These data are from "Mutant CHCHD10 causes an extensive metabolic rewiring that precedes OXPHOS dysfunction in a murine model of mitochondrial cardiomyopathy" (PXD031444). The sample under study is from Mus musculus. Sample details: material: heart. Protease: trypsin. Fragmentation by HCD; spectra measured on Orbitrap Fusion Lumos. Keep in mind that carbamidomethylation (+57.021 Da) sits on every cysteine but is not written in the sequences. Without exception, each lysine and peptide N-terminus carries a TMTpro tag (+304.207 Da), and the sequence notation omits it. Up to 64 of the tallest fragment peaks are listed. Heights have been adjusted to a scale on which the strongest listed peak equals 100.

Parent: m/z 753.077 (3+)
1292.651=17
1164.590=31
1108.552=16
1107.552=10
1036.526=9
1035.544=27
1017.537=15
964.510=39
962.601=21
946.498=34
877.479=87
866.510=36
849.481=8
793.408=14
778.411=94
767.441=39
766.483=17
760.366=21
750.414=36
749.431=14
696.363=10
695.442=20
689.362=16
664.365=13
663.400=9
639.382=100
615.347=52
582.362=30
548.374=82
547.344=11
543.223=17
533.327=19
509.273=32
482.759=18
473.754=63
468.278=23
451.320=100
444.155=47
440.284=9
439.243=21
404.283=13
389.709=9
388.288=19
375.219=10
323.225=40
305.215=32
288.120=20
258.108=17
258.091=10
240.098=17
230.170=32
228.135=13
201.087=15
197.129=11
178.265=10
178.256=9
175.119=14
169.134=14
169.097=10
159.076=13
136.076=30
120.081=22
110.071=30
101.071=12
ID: YFYVSAEQVVQGMK, 0.99
Elemental formula: C92[13C]14H163N19[15N]4O28S | Share of listed intensity explained: 58% | Backbone bonds with an ion: 13 of 13 | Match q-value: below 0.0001 | Taxon: Mus musculus | Measured neutral mass: 2256.209 Da
Marked peaks:
1292.651=17 b8
1164.590=31 b7
1108.552=16 ?
1107.552=10 ?
1036.526=9 ?
1035.544=27 b6
1017.537=15 b6-H2O
964.510=39 b5
962.601=21 ?
946.498=34 b5-H2O
877.479=87 b4
866.510=36 y5
849.481=8 y5-NH3
793.408=14 ?
778.411=94 b3
767.441=39 y4
766.483=17 ?
760.366=21 ?
750.414=36 a3
749.431=14 y4-H2O
696.363=10 ?
695.442=20 ?
689.362=16 ?
664.365=13 ?
663.400=9 ?
639.382=100 y3
615.347=52 b2
582.362=30 y2
548.374=82 ?
547.344=11 ?
543.223=17 ?
533.327=19 ?
509.273=32 ?
482.759=18 ?
473.754=63 ?
468.278=23 b1
451.320=100 y1
444.155=47 ?
440.284=9 a1
439.243=21 ?
404.283=13 ?
389.709=9 ?
388.288=19 ?
375.219=10 ?
323.225=40 ?
305.215=32 intact tag
288.120=20 int SAE
258.108=17 int EQ
258.091=10 ?
240.098=17 int EQ-H2O
230.170=32 ?
228.135=13 int QV
201.087=15 int AE
197.129=11 ?
178.265=10 ?
178.256=9 ?
175.119=14 ?
169.134=14 ?
169.097=10 ?
159.076=13 int SA
136.076=30 Y immonium
120.081=22 F immonium
110.071=30 ?
101.071=12 Q immonium
Probable co-eluting peptide: VEMENQIYAIPEDIMR (3+), giving 175.119 (y1); 533.327 (b2); 664.365 (b3); 760.366 (y6); 793.408 (b4); 1107.552 (y9)